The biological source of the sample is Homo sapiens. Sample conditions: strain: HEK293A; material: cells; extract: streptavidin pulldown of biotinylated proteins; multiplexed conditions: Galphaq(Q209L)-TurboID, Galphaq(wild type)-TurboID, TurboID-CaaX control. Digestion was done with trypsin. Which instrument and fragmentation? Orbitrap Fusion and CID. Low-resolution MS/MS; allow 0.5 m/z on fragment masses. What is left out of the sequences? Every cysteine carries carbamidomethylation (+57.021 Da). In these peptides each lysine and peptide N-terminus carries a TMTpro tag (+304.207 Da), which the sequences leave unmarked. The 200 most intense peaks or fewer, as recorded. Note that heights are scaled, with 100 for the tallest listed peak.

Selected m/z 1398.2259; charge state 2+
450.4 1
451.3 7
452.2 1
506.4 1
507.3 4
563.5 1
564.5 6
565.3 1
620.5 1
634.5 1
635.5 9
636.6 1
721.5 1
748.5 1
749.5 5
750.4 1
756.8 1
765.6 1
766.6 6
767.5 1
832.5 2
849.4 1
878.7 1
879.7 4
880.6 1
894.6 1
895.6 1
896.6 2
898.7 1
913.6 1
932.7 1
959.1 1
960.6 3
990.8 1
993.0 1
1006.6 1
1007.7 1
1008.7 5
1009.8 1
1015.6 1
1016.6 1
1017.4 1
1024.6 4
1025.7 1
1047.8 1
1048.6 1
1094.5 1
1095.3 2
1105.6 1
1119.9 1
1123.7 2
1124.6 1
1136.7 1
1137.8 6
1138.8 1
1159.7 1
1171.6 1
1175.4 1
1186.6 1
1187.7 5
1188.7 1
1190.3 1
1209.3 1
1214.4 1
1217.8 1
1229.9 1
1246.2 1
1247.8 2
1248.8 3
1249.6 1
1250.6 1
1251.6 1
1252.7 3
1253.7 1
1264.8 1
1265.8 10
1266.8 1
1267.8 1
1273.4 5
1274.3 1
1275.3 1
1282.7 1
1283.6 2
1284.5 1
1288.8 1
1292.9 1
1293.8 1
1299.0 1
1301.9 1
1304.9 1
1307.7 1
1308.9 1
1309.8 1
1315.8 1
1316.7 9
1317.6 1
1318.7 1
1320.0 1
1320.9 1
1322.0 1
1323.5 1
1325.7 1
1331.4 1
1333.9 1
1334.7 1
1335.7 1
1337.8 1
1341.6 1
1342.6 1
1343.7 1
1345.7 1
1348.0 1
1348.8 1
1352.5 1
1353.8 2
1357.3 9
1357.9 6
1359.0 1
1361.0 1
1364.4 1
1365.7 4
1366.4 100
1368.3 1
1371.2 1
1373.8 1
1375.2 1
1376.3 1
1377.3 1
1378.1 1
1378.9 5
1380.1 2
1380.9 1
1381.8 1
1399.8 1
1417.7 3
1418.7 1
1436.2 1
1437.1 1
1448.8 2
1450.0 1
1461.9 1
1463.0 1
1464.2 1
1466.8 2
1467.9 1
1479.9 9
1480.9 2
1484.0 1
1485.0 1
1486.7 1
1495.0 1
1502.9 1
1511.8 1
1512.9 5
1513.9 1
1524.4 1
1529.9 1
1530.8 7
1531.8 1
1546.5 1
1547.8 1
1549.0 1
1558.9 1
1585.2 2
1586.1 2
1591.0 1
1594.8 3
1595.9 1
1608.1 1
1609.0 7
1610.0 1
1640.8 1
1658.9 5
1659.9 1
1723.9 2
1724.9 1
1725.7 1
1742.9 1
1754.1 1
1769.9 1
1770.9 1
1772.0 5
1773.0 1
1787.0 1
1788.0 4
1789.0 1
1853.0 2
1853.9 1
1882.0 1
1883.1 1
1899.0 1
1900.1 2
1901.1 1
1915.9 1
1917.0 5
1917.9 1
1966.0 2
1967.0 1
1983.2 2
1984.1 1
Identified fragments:
ion	m/z
y1	451.3
y2	564.5
y3	635.5
y4	766.6
y5	879.7
y6	1008.7
y7	1137.8
y8	1265.8
y9	1378.9
y10	1479.9
y11	1609.0
y12	1772.0
y13	1900.1
b2	507.3
b6	1024.6
b7	1187.7
b8	1316.7
b9	1417.7
b10	1530.8
b11	1658.9
b12	1788.0
b13	1917.0
y8-H2O	1247.8
y8-NH3	1248.8
b10-H2O	1512.9
y1 iso1	452.2
y2 iso1	565.3
y3 iso1	636.6
y4 iso1	767.5
y5 iso1	880.6
y6 iso1	1009.8
b6 iso1	1025.7
y7 iso1	1138.8
b7 iso1	1188.7
y8-NH3 iso1	1249.6
y8 iso1	1266.8
b8 iso1	1317.6
y9 iso1	1380.1
b9 iso1	1418.7
y10 iso1	1480.9
b10-H2O iso1	1513.9
b10 iso1	1531.8
y11 iso1	1610.0
b11 iso1	1659.9
y12 iso1	1773.0
b12 iso1	1789.0
y13 iso1	1901.1
b13 iso1	1917.9
What it could be:
  SDLEM(ox)QYETLQEELMALK (firm)
Mods: oxidation on M5; Molecular formula: C109[13C]14H201N23[15N]4O41S2; Precursor error: +3.8 ppm; Backbone bonds with an ion: 14 of 17; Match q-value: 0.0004; Protein: Keratin, type I cytoskeletal 9 (KRT9, P35527); Position in protein: 272-289; Taxon: Homo sapiens